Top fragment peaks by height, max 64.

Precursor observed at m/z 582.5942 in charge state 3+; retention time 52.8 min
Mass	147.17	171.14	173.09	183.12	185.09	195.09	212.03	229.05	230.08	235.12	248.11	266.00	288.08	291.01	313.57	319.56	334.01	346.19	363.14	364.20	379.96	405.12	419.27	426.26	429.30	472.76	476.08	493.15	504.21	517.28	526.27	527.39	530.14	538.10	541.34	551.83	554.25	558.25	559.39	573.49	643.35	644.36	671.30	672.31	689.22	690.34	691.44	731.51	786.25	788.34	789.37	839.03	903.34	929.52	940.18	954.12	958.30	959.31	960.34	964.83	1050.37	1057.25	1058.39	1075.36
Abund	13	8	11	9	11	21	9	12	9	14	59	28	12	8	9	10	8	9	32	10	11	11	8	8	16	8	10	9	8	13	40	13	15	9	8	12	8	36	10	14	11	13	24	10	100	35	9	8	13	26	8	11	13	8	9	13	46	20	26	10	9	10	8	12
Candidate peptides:
1) GHAYEIDGDVYYDTK (confidence 99%)
Modifications: none; Elemental formula: C78H108N18O28; Calculated monoisotopic mass: 1744.7580 Da; Mass error: +1.6 ppm; Matched intensity: 59%; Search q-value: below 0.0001; Protein's organism: Filifactor alocis; Measured neutral mass: 1744.761 Da
Peak identities: [(147.17, "y1"), (195.09, "b2"), (248.11, "y2"), (266.00, "b3"), (363.14, "y3"), (364.20, "y3 M+1"), (526.27, "y4"), (527.39, "y4 M+1"), (538.10, "y9++"), (558.25, "b5"), (559.39, "b5 M+1"), (671.30, "b6"), (672.31, "b6 M+1"), (689.22, "y5"), (690.34, "y5 M+1"), (786.25, "b7"), (788.34, "y6"), (789.37, "y6 M+1"), (903.34, "y7"), (958.30, "b9"), (959.31, "b9 M+1"), (960.34, "y8"), (1075.36, "y9")]

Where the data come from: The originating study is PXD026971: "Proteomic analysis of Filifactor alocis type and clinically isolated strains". The origin of the sample is Filifactor alocis. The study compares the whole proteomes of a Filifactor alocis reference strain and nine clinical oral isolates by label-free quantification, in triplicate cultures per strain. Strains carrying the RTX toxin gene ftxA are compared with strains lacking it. Experimental condition: material: cells; medium: fastidious anaerobe agar; time: 3 days; extract: tryptic digest (PreOmics iST). Peptides were produced with trypsin as the protease. The peptide ions were fragmented by HCD; the mass spectrometer was Orbitrap Fusion. Fragment tolerance: 0.5 m/z.